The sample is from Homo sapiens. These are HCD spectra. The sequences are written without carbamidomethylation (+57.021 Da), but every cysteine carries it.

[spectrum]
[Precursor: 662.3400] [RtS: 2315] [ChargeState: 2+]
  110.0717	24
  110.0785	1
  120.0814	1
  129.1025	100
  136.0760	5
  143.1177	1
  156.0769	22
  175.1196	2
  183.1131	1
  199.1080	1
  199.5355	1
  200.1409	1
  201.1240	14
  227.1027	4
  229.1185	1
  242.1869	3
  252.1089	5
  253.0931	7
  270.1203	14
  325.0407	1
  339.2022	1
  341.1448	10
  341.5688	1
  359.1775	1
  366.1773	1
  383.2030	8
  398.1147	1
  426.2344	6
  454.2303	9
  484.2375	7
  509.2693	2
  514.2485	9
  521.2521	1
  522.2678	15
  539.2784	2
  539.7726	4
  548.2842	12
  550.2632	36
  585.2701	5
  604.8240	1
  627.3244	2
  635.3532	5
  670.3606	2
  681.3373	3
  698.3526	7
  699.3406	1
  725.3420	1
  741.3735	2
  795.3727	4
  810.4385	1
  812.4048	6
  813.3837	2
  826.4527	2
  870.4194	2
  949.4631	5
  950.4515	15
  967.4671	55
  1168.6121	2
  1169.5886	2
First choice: DLKPENIMLNH
Match probability: 0.99
Chemical formula: C57H94N16O18S
Mass error: +0.1 ppm
Matched intensity: 55%
Bond coverage: 10 of 10
Protein's organism: Homo sapiens
Measured neutral mass: 1322.665 Da
Residues the ladder does not order: none
Labelled peaks: 110.07 -> immonium H, 156.08 -> y1, 199.11 -> internal-PE-CO, 201.12 -> a2, 227.10 -> internal-PE, 229.12 -> b2, 242.19 -> internal-LK, 252.11 -> y2-H2O, 253.09 -> y2-NH3, 270.12 -> y2, 339.20 -> b3-H2O, 341.14 -> internal-PEN, 359.18 -> internal-NIM, 366.18 -> y3-NH3, 383.20 -> y3, 454.23 -> internal-PENI, 484.24 -> y8++, 514.25 -> y4, 539.28 -> y9-H2O++, 539.77 -> y9-NH3++, 548.28 -> y9++, 585.27 -> internal-PENIM, 604.82 -> y10++, 627.32 -> y5, 698.35 -> internal-PENIML, 741.37 -> y6, 810.44 -> b7, 870.42 -> y7, 949.46 -> y8-H2O, 950.45 -> y8-NH3, 967.47 -> y8, 1168.61 -> b10